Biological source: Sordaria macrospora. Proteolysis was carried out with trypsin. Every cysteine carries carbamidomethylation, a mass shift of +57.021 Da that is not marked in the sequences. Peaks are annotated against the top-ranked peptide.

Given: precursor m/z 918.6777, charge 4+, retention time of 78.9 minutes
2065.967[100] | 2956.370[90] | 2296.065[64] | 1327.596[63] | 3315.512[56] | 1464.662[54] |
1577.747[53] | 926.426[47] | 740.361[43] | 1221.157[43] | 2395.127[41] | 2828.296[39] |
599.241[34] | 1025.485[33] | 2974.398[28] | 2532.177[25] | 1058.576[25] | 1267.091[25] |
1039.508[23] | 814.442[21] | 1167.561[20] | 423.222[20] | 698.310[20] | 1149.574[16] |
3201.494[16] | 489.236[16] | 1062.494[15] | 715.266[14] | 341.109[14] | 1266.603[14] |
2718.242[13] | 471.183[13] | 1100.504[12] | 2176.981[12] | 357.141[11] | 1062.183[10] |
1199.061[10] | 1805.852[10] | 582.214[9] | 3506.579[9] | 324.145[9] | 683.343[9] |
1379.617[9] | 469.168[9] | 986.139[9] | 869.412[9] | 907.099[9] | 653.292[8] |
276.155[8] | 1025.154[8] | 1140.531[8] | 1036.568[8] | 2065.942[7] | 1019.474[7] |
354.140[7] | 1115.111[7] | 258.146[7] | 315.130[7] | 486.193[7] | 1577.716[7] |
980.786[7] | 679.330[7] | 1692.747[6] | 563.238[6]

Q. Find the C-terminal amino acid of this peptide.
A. Lysine, i.e. K.

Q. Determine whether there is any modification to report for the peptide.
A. Yes: acetylation on the N-terminus.

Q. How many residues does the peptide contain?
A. 30 residues.

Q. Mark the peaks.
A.
276.155: y2 +EK
423.222: y3 +F
683.343: y5 +PY
740.361: y6 +G
869.412: y7 +E
926.426: y8 +G
1039.508: y9 +L
1167.561: y10 +Q
1327.596: y11 +C
1464.662: y12 +H
1577.747: y13 +L
1692.747: y14 +D
1805.852: y15 +L
2065.967: y17 +PY
2296.065: y19 +TE
2395.127: y20 +V
2532.177: y21 +H
1266.603: y21 2+
2718.242: y22 +W
2974.398: y24 +QQ
1025.154: y25 3+ +V
3201.494: y26 +Q
3315.512: y27 +N
357.141: b3 +[Acetyl]-ADQ
471.183: b4 +N
599.241: b5 +Q
698.310: b6 +V
258.146: y2-H2O
1149.574: y10-H2O
2176.981: y18-H2O
2828.296: y23-H2O
2956.370: y24-H2O
582.214: b5-NH3
324.145: int. WH
486.193: int. DQNQ
489.236: int. PYLD

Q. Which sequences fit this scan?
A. [Acetyl]-ADQNQVQQWHVTEPYLDLHCQLGEGPYFEK
Estimated confidence: 99%
Runners-up: -

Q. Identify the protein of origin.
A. SMP-30/Gluconolactonase/LRE-like region domain-containing protein (SMACR_06488, A0A8S8ZM65), residues 2 to 31.

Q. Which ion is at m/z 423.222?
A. The peak at m/z 423.222 is assigned to y3, which represents the last 3 residues (FEK), charge 1+.